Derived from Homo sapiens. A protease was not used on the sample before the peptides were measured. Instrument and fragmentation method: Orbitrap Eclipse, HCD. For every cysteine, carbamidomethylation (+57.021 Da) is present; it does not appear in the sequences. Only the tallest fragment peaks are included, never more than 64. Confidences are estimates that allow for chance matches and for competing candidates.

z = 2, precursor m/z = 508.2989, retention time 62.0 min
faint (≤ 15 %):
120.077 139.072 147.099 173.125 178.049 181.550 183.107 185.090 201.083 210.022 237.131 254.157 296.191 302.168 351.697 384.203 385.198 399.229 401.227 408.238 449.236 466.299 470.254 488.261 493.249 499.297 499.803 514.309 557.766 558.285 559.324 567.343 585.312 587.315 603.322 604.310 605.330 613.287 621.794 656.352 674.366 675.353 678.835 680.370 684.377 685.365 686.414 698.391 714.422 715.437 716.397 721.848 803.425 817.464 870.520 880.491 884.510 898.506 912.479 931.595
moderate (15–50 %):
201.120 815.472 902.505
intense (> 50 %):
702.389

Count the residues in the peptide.
It has 9 residues.

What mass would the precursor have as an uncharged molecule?
Computed: 1014.583 Da. Method: (m/z − 1.00728) × 2.

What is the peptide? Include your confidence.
{"LSLPRFPSV": "99%"}

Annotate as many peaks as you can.
- y6, 702.389
- y8, 902.505
- y7, 815.472
- b2, 201.120
- a2, 173.125
- b3-H2O, 296.191
- y7 2+, 408.238
- y6 2+, 351.697
- internal PR, 254.157
- b8, 898.506
- y3, 302.168
- b6, 714.422
- y5, 605.330
- internal PRFPS, 585.312
- y6-NH3, 685.365
- y6-H2O, 684.377
- internal PRF, 401.227
- imm(F), 120.077
- y4, 449.236
- internal LPRF, 514.309
- internal PS, 185.090
- y7-H2O 2+, 399.229
- b8-H2O, 880.491
- p-H2O 2+, 499.297

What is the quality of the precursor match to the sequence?
Expected m/z 508.3004; deviation -2.9 ppm.

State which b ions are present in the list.
b2, b6 and b8.

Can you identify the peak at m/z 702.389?
The peak at m/z 702.389 is y6: the last 6 residues (PRFPSV), charge 1+.

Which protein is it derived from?
Proline-rich protein 4 (PRR4, Q16378), residues 102 to 110.